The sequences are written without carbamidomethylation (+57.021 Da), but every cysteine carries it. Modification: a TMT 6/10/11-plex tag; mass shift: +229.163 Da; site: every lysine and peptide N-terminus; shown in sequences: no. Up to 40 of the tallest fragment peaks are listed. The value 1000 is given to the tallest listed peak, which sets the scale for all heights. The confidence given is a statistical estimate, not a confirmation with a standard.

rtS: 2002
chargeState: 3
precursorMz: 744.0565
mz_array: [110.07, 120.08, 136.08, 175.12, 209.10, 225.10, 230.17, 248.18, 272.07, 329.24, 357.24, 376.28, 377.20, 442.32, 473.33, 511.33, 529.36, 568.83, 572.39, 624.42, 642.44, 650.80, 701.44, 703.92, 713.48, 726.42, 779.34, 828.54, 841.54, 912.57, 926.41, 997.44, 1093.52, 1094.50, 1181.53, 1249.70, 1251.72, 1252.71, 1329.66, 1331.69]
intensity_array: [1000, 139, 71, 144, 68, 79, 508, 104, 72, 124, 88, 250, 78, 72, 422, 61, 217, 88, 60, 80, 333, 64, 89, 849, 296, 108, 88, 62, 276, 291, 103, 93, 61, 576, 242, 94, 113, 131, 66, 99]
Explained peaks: [(175.12, "y1 +R"), (779.34, "y6"), (926.41, "y7 +F"), (997.44, "y8 +A"), (1094.50, "y9 +P"), (1181.53, "y10 +S"), (329.24, "b1 +V"), (442.32, "b2 +L"), (529.36, "b3 +S"), (642.44, "b4 +I"), (713.48, "b5 +A"), (841.54, "b6 +Q"), (912.57, "b7 +A"), (568.83, "b9²⁺ +HS"), (726.42, "b12²⁺ +PAF"), (650.80, "y11-H2O²⁺"), (624.42, "b4-H2O"), (209.10, "internal-AH"), (225.10, "internal-HS"), (110.07, "Imm-H"), (120.08, "Imm-F"), (230.17, "whole tag")]
First choice: VLSIAQAHSPAFSCEQ(deam)VR
Conf.: 90%
Modified residues: deamidation on Q16; Molecular formula: C94[13C]4H157N26[15N]O30S; Intensity explained: 64%; Protein match: Monocyte differentiation antigen CD14 (CD14, P08571); Taxon: Homo sapiens; Precursor neutral mass: 2229.148 Da; Order not fixed by the main ion series: S13-V17

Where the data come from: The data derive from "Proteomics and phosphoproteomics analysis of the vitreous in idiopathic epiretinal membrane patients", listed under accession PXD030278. This one is from Homo sapiens. The protein sample was treated with trypsin for digestion. The instrument in this experiment was Orbitrap Exploris 480; ions were fragmented by HCD.